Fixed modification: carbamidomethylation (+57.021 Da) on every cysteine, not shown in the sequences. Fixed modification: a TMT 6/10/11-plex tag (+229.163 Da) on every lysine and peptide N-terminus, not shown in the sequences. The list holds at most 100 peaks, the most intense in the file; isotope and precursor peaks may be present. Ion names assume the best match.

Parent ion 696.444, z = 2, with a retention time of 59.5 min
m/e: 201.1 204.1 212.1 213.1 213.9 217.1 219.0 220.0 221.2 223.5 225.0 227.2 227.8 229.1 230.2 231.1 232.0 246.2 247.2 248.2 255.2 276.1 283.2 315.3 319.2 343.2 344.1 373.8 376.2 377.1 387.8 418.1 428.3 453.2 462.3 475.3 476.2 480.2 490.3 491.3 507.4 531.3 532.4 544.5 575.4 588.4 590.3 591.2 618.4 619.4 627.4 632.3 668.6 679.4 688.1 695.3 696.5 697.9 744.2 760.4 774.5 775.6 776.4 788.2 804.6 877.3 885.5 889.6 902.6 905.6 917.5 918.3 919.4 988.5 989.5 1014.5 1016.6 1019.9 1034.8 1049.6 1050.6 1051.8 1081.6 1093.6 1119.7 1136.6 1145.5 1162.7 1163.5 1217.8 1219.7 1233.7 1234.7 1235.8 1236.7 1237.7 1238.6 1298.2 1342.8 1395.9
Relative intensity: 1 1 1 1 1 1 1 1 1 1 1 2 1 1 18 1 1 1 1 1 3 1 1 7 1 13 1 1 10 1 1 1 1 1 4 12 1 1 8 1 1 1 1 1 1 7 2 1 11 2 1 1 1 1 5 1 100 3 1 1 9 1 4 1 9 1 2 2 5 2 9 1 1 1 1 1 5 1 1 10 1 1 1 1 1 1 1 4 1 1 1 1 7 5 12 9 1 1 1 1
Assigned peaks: 376.2 is y1; 475.3 is y2; 588.4 is y3; 774.5 is y4; 387.8 is y4^2; 902.6 is y5; 1049.6 is y6; 343.2 is b1; 490.3 is b2; 618.4 is b3; 804.6 is b4; 917.5 is b5; 1016.6 is b6; 885.5 is y5-17; 315.3 is a1; 462.3 is a2; 590.3 is a3; 776.4 is a4; 889.6 is a5; 377.1 is y1 isotope; 476.2 is y2 isotope; 491.3 is b2 isotope; 619.4 is b3 isotope; 775.6 is y4 isotope; 918.3 is b5 isotope; 1050.6 is y6 isotope
Leading candidate: LFQWIVK
Conf.: near certain, 99%
PTMs: only the fixed ones
Monoisotopic mass: 1390.8742 Da
Matched intensity: 40%
Bonds covered: 6 of 6
Source protein: Unconventional myosin-VIIb (Myo7b, Q99MZ6)
Location: 406-412
Order taken from the database: none

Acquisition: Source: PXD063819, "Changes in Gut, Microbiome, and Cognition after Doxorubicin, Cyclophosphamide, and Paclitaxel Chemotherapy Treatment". The sample was taken from Mus musculus. Proteins were proteolysed with trypsin. MS used: Orbitrap Eclipse. Expect fragment mass errors of up to 0.5 m/z.